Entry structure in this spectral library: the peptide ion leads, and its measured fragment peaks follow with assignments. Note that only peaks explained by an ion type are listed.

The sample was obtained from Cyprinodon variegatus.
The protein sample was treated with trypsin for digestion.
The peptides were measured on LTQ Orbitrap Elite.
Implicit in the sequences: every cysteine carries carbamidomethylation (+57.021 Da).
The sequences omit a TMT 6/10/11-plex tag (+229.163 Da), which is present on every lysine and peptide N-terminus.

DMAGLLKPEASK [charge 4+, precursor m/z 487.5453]
230.1702	100	tag ion
298.1393	3	PEA internal
345.1973	18	b1
376.2759	9	y1
380.7238	6	y5++
448.2432	8	a2
463.3080	20	y2
476.2372	19	b2
519.2804	3	a3
534.3450	26	y3
547.2758	21	b3
576.3016	5	a4
604.2957	78	b4
615.8926	3	y7++
641.4554	3	GLLK internal
645.3759	2	y4-H2O
663.3873	16	y4
689.3844	22	a5
717.3803	30	b5
742.4294	2	y5-H2O
760.4398	53	y5
830.4656	3	b6
1117.6967	20	y6
1159.7246	21	a7
1187.7180	36	b7
Reliability: 99%

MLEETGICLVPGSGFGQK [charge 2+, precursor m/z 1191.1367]
133.0425	8	Imm-C(cam)
230.1704	100	tag ion
331.1426	7	GIC internal
333.2167	24	a1
361.2102	44	b1
376.2756	15	y1
474.2944	15	b2
504.3342	9	y2
561.3539	15	y3
575.3383	7	a3
603.3370	34	b3
704.3816	10	a4
732.3745	21	b4
890.4491	32	b6
1003.5281	15	b7
1006.5514	66	y8
Reliability: 99%

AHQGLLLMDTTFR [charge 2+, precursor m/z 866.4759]
110.0713	47	Imm-H
120.0807	26	Imm-F
158.0922	16	y1-NH3
175.1190	44	y1
227.1761	9	LL internal
230.1704	100	tag ion
266.1249	16	HQ internal
273.2125	47	a1
284.1967	13	GLL internal
299.1712	12	QGL internal
301.2072	64	b1
305.1606	17	y2-NH3
322.1882	13	y2
323.1469	8	HQG internal
406.2097	8	y3-NH3
410.2710	25	a2
412.2570	7	QGLL internal
423.2350	7	y3
436.2321	12	HQGL internal
438.2661	49	b2
481.8027	9	b7++
524.2824	86	y4
538.3311	11	a3
566.3260	20	b3
623.3452	86	b4
639.3123	10	y5
708.4337	14	a5
736.4303	85	b5
770.3492	7	y6
849.5148	48	b6
883.4316	13	y7
996.5192	17	y8
1109.5924	8	y9
1166.6205	40	y10
1277.6487	6	y11-NH3
1294.6788	24	y11
Reliability: 99%

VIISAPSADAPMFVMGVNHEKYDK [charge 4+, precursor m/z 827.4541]
120.0810	11	Imm-F
157.0973	6	GV internal
167.0818	8	PS-H2O internal
169.0977	5	AP internal
185.0923	7	PS internal
201.1055	25	PM-CO internal
229.1008	35	PM internal
230.1703	41	tag ion
238.1190	7	SAP-H2O internal
256.1292	8	SAP internal
301.2440	9	a1
329.2386	28	b1
371.1560	40	PSAD internal
376.1690	16	PMF internal
376.2752	23	y1
442.1926	7	PSADA internal
442.3233	44	b2
475.2380	7	PMFV internal
555.4061	38	b3
570.8353	12	y5++
624.4280	21	b4-H2O
642.4385	69	b4
654.3662	7	y3
685.4803	16	a5
695.4648	31	b5-H2O
713.4758	100	b5
963.0128	6	y12++
1011.6165	6	y4
1083.6238	27	b9
1140.6650	10	y5
1154.6538	17	b10
1277.7197	32	y6
1547.8569	47	y9
1678.9070	41	y10
1777.9688	29	y11
2153.1204	26	y14
Reliability: 99%